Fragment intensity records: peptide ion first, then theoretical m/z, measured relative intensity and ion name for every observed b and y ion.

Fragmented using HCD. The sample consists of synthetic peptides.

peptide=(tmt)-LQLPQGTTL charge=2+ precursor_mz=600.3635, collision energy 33
[132.102,4%] (y1)
[233.150,25%] (y2)
[343.254,5%] (b1)
[471.313,26%] (b2)
[584.397,100%] (b3)
[616.330,7%] (y6)
[681.450,2%] (b4)
[809.508,30%] (b5)
[866.530,20%] (b6)
[967.577,13%] (b7)
[1068.625,2%] (b8)

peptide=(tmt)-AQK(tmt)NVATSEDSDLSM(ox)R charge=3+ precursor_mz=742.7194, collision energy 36
[175.119,23%] (y1)
[301.207,14%] (b1)
[393.766,9%] (b3++)
[429.266,9%] (b2)
[450.787,36%] (b4++)
[500.321,50%] (b5++)
[522.270,18%] (y4)
[535.840,50%] (b6++)
[586.364,27%] (b7++)
[629.880,9%] (b8++)
[694.401,14%] (b9++)
[724.329,9%] (y6)
[751.914,50%] (b10++)
[795.430,9%] (b11++)
[852.944,100%] (b12++)
[909.486,14%] (b13++)
[953.002,9%] (b14++)
[1156.479,5%] (y10)
[1227.516,5%] (y11)

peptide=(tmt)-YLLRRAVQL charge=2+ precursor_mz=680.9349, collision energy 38
[132.102,6%] (y1)
[260.160,13%] (y2)
[388.255,5%] (b4++)
[393.234,41%] (b1)
[466.306,33%] (b5++)
[501.824,19%] (b6++)
[506.318,35%] (b2)
[551.358,36%] (b7++)
[586.367,32%] (y5)
[615.388,100%] (b8++)
[619.402,24%] (b3)
[742.468,10%] (y6)
[775.503,16%] (b4)
[855.552,8%] (y7)